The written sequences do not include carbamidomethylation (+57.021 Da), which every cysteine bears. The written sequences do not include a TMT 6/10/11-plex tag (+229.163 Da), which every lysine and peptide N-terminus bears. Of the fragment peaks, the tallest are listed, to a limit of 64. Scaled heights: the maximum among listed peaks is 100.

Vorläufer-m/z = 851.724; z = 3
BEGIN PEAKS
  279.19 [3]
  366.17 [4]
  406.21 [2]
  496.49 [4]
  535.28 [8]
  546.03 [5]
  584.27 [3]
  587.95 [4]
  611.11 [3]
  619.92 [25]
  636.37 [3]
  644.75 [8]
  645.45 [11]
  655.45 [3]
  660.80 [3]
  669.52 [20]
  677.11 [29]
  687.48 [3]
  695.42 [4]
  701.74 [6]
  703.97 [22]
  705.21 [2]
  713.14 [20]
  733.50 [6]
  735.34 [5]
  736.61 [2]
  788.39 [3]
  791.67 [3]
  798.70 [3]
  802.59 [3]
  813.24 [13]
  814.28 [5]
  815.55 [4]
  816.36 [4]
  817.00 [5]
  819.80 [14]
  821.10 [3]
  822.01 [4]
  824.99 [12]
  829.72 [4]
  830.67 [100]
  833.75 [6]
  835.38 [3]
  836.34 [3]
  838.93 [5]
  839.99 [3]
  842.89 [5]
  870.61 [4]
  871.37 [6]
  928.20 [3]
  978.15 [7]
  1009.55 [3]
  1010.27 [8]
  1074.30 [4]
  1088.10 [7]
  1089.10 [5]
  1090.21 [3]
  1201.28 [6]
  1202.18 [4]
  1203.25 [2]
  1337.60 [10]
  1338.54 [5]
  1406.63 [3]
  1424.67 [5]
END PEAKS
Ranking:
* RIQNYSVM[Oxidation]DICDYDESSGR [0.99]
Formula: C102[13C]4H166N29[15N]O39S2; Share of listed intensity explained: 18%; Taxon: Homo sapiens; Order not fixed by the main ion series: R1-Y5, S6-D9, Y13-D14, S16-R19
Identified fragments: 677.11 is b9²⁺, 813.24 is y7, 824.99 is y14²⁺, 535.28 is y5, 733.50 is b10²⁺, 1201.28 is y10, 814.28 is y7 13C, 1202.18 is y10 13C, 928.20 is y8, 406.21 is y4

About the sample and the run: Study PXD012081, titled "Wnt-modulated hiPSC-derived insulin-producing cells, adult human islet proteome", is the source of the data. Sampled organism(s): Homo sapiens. Conditions of this sample: run type: fraction series; material: hiPSC-derived pancreatic endocrine cells and adult pancreatic islets (mixed in TMT pool); extract: basic pH reversed-phase peptide fraction. The proteins underwent trypsin digestion. Fragmentation by CID; spectra measured on Orbitrap Fusion. MS2 resolution: low (0.5 m/z tolerance).